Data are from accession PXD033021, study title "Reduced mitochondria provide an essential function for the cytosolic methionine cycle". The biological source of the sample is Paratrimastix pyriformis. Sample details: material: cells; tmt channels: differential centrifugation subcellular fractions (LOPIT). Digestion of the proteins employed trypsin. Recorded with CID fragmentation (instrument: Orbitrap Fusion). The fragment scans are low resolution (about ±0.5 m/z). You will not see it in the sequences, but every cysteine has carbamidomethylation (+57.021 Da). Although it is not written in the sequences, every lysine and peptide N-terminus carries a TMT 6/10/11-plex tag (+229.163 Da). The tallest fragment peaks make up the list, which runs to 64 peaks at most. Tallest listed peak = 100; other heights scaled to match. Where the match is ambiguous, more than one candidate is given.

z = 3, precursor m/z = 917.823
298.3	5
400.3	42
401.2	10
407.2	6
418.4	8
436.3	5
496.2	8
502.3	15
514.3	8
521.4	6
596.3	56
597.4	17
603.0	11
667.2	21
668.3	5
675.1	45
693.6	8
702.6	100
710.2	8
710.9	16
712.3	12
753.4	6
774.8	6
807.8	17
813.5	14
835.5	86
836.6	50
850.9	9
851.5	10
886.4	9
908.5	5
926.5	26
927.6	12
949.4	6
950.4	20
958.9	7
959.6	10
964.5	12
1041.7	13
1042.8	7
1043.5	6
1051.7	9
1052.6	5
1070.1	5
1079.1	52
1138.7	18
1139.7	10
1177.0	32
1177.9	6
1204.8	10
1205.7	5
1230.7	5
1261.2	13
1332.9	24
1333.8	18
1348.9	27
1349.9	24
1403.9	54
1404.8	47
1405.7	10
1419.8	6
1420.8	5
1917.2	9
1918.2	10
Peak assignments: y4 400.3; y6 +PV 596.3; y9 +PAA 835.5; y9++ 418.4; y10 +E 964.5; y11 +S 1051.7; y12 +S 1138.7; y14 +PI 1348.9; y14++ 675.1; y15 +A 1419.8; y16++ +Q 774.8; b3 +GTN 502.3; b5 +PL 712.3; b6 +T 813.5; b7 +I 926.5; b8 +D 1041.7; b8++ 521.4; b9 +Y 1204.8; b9++ 603.0; b10 +Q 1332.9; b11 +A 1403.9; b11++ 702.6; b13++ +PI 807.8; b14++ +S 850.9; b16 +SE 1917.2; b16++ 958.9; b21++ 1177.0; b7-H2O 908.5; b10++ or y7 667.2; b16-H2O++ or b16-NH3++ 950.4; y4 iso1 401.2; y6 iso1 597.4; y9 iso1 836.6; b7 iso1 927.6; b8 iso1 1042.8; y11 iso1 1052.6; y12 iso1 1139.7; b9 iso1 1205.7; b10 iso1 1333.8; y14 iso1 1349.9; b11 iso1 1404.8; y15 iso1 1420.8; b16 iso1 1918.2
Peptide candidates: {"GTNPLTIDYQAPISSEPAAPVPAGR": "99%"}
Molecular formula: C119[13C]4H196N31[15N]O39
Share of listed intensity explained: 82%
Cleavages seen: 14 of 24
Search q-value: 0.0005
Source protein: Pyruvate:ferredoxin oxidoreductase (PAPYR_7937, A0ABQ8UEB4)
Protein positions: 1134-1158
Measured neutral mass: 2750.447 Da
Order not shown by the fragments: G1-N3, P4-L5, P12-I13, P17-A19, P20-V21, P22-R25